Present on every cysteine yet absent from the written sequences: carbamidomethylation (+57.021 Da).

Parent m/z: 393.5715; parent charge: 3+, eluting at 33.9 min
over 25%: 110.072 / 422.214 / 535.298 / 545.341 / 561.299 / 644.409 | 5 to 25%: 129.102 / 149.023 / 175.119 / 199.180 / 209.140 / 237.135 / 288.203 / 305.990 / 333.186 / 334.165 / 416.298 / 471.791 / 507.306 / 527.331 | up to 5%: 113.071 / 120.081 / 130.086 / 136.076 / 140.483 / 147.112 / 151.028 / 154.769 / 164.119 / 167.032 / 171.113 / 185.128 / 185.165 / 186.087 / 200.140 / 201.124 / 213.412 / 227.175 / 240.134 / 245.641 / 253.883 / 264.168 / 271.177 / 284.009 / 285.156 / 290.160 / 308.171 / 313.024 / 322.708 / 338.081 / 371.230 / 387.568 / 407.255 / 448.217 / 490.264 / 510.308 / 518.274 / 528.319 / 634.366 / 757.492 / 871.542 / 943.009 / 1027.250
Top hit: HVANIVEKLR (confident)
Elemental formula: C52H91N17O14
Mass error: -0.4 ppm
Intensity explained: 74%
Cleavages seen: 8 of 9
Source protein: Tripartite motif-containing protein 5 (TRIM5, Q9C035)
Protein positions: 72-81
Measured neutral mass: 1177.693 Da
Ion assignments: 110.072 immonium H, 171.113 int(VA), 175.119 y1, 186.087 int(AN), 200.140 y3-NH3^2+, 209.140 a2, 237.135 b2, 264.168 y4-H2O^2+, 271.177 y2-NH3, 285.156 int(VAN), 288.203 y2, 290.160 b3-H2O, 308.171 b3, 322.708 y5^2+, 371.230 int(EKL), 387.568 prec-H2O^3+, 416.298 y3, 422.214 b4, 471.791 y8^2+, 507.306 a5, 518.274 b5-NH3, 527.331 y4-H2O, 528.319 y4-NH3, 535.298 b5, 545.341 y4, 634.366 b6, 644.409 y5, 757.492 y6, 871.542 y7

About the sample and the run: Organism(s): Homo sapiens. Proteins were proteolysed with trypsin. For these spectra the fragmentation method was HCD.